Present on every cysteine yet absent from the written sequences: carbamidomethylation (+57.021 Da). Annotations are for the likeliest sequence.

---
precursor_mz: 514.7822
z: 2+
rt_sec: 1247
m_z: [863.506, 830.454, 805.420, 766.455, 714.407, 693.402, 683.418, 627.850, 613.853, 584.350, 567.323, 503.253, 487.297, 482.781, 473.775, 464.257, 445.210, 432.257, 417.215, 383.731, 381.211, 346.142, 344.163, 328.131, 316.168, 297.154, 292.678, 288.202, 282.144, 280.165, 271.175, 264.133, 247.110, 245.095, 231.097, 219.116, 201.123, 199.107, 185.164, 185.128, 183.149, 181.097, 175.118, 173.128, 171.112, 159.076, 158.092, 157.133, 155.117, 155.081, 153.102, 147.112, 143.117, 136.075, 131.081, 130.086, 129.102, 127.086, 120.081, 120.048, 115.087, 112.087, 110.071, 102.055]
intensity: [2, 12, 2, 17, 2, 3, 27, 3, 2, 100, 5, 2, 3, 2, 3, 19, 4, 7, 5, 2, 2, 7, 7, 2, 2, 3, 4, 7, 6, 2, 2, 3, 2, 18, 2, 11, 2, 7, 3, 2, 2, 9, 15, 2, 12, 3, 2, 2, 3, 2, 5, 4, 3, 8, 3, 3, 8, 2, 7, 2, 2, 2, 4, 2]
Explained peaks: 175.12 y1, 288.20 y2, 487.30 y4, 584.35 y5, 292.68 y5^2, 683.42 y6, 830.45 y7, 464.26 y8^2, 199.11 b2, 346.14 b3, 445.21 b4, 158.09 y1-17, 271.18 y2-17, 567.32 y5-17, 766.46 y7-64, 863.51 y8-64, 432.26 y8-64^2, 181.10 b2-18, 282.14 b3-64, 328.13 b3-18, 381.21 b4-64, 171.11 a2, 417.22 a4, 482.78 prec-64^2, 219.12 internal M(+15.99)V-28, 245.10 internal PM(+15.99), 247.11 internal M(+15.99)V, 297.15 internal PAQ, 344.16 internal PM(+15.99)V, 112.09 immonium R-17
Best match: TPM(+15.99)VPAQLR
ID confidence: firm
Not ruled out: nothing close
Mods: oxidation on M3 | Molecular formula: C44H77N13O13S | Calculated mass: 1027.5485 Da | Matched intensity: 76% | Backbone bonds with an ion: 7 of 8 | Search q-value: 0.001 | Observed mass: 1027.550 Da

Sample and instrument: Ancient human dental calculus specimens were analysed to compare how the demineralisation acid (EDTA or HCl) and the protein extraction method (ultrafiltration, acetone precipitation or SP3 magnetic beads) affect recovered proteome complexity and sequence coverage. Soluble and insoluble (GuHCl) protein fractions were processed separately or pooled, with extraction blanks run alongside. Digestion: trypsin.